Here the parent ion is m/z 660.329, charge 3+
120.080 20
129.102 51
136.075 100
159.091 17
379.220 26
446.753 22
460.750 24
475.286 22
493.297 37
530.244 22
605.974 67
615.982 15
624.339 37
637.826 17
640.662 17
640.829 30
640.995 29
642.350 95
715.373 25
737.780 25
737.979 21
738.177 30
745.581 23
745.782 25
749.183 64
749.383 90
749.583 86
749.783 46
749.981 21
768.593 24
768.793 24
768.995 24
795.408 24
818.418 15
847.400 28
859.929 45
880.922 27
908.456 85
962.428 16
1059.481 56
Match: YPEKRFVPDGNRISWD (0.90)
Formula: C90H131N25O26
Intensity explained: 34%
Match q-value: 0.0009
Precursor neutral mass: 1977.965 Da
Stretches of unproven order: K4-V7, G10-D16
Explained peaks: {"imm(F)": 120.08, "imm(Y)": 136.08, "imm(W)": 159.09, "b7++": 460.75, "y9++": 530.24, "y15+++": 605.97, "y13++": 795.41, "y7+": 847.40, "y14++": 859.93, "y15++": 908.46, "y8+": 962.43, "y9+": 1059.48}

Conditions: Species sampled: Homo sapiens. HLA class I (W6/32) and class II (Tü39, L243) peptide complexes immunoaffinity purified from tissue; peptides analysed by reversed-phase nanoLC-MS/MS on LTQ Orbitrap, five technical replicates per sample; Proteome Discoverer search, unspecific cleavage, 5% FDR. No protease step here; the peptides were measured undigested. The fragmentation method was HCD, and the measurements were made on LTQ Orbitrap.